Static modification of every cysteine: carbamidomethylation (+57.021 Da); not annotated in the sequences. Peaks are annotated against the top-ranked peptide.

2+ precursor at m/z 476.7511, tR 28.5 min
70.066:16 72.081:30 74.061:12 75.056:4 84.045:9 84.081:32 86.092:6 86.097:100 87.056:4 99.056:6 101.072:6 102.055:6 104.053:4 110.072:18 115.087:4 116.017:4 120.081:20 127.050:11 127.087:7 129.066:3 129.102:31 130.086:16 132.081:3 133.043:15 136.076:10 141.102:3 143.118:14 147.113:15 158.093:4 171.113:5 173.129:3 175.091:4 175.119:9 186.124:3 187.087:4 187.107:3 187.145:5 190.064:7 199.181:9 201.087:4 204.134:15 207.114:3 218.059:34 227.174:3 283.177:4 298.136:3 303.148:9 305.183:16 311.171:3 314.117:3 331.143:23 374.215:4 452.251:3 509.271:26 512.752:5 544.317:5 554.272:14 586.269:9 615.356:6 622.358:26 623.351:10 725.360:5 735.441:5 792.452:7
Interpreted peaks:
mz,ion
147.113,y1 +K
204.134,y2 +G
305.183,y3 +T
452.251,y4 +F
509.271,y5 +G
622.358,y6 +I
735.441,y7 +I
218.059,b2 +CG
331.143,b3 +I
129.102,y1-H2O
130.086,y1-NH3
186.124,y2-H2O
187.107,y2-NH3
133.043,a1
190.064,a2
303.148,a3
143.118,internal GI-CO
171.113,internal GI
199.181,internal II-CO
227.174,internal II
74.061,imm. T
84.081,imm. K-NH3
86.097,imm. L/I
120.081,imm. F
Best match: CGIIGFTGK, probability 99%
Monoisotopic mass: 951.4848 Da
Explained intensity: 62%
Protein: Glutamine--fructose-6-phosphate aminotransferase [isomerizing] (glmS, B0MBM7)
Protein positions: 2-10
Species: Anaerostipes caccae
Observed mass: 951.488 Da
Residues whose order the peaks leave open: C1-G2

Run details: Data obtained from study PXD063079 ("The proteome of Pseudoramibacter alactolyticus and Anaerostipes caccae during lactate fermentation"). The study covers Anaerostipes caccae and Pseudoramibacter alactolyticus. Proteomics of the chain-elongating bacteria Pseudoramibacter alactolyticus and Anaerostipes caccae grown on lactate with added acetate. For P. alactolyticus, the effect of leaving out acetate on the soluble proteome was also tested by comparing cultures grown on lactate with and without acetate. Proteins were digested with trypsin. Mass spectrometer Q Exactive, fragmentation HCD.